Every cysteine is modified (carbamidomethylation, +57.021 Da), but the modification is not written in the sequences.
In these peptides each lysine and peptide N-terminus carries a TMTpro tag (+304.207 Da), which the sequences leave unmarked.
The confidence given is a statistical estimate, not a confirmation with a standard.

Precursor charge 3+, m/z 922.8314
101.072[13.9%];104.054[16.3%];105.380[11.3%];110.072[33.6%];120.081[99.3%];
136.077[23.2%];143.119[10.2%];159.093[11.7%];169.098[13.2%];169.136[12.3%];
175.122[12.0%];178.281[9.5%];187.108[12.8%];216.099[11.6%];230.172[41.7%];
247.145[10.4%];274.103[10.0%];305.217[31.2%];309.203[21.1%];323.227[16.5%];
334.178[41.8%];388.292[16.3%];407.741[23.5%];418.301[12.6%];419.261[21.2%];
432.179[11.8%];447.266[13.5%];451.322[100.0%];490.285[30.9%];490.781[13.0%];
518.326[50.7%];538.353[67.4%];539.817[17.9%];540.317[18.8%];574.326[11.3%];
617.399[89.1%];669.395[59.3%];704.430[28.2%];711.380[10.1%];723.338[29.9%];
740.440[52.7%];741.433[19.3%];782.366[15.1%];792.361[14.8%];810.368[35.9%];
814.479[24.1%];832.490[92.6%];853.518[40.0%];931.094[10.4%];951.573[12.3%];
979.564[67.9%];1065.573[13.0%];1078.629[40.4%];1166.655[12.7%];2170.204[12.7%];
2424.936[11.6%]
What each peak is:
* 451.322 = y1
* 120.081 = imm F
* 832.490 = b5
* 617.399 = b3
* 979.564 = b6
* 538.353 = y2
* 669.395 = y3
* 740.440 = y4
* 518.326 = b2
* 334.178 = int FVS
* 1078.629 = b7
* 853.518 = y5
* 305.217 = whole tag
* 704.430 = b4
* 814.479 = b5-H2O
* 419.261 = b1
* 104.054 = imm M
* 101.072 = imm Q
* 169.098 = int VS-H2O
* 187.108 = int VS
* 216.099 = int SQ
* 247.145 = int FV
* 274.103 = int SAD
Candidates: {"NVVSQFVSSMSASADVLAMSK": 0.99}
Modifications: only the fixed ones | Calculated monoisotopic mass: 2765.4589 Da | Precursor mass error: +4.9 ppm | Explained intensity: 64% | Cleavages seen: 12 of 20 | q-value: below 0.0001 | Protein match: Cytochrome b-c1 complex subunit Rieske, mitochondrial (Uqcrfs1, Q9CR68) | Location: 131-151

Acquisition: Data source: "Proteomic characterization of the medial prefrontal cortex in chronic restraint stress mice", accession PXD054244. The specimen is from Mus musculus. Recorded for this sample: material: medial prefrontal cortex. The proteins underwent trypsin digestion. Instrument for these spectra: Orbitrap Fusion Lumos.